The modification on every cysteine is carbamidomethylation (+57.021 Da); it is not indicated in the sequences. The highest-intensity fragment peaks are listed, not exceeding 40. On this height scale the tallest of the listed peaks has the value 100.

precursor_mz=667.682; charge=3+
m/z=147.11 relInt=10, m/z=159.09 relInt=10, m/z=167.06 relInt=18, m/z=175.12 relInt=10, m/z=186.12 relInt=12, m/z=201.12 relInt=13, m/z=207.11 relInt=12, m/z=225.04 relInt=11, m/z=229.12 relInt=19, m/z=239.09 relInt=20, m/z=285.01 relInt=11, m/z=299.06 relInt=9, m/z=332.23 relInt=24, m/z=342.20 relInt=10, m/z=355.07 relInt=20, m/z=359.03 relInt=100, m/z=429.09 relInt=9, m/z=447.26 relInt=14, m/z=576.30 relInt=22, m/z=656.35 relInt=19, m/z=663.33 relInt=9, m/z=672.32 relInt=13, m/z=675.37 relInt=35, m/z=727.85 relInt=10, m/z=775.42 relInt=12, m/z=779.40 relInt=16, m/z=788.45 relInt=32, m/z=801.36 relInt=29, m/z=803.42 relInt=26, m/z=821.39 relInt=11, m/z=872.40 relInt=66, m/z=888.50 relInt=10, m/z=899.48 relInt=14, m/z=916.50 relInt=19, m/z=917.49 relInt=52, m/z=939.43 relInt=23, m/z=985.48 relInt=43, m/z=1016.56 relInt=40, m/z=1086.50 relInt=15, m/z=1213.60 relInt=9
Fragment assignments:
147.11  y1
186.12  internal GK
201.12  internal EV-CO
229.12  internal EV
332.23  y3
342.20  internal IVE
447.26  y4
576.30  y5
672.32  b6
675.37  y6
788.45  y7
801.36  b7
872.40  b8
899.48  y8-H2O
917.49  y8
985.48  b9
1016.56  y9
1213.60  b11
Match: KEEVGEEAIVELVEN[+0.9840]GKK (prob. 0.99)
Elemental formula: C86H145N21O33
Monoisotopic mass: 2000.0314 Da
Cleavages seen: 11 of 17
Protein's organism: Homo sapiens

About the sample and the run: Sampled organism(s): Homo sapiens. Experimental condition: clinical group: rheumatoid arthritis; material: CD8+ T cells; method: LC-MS/MS Q Exactive. Fragment ions were generated by HCD.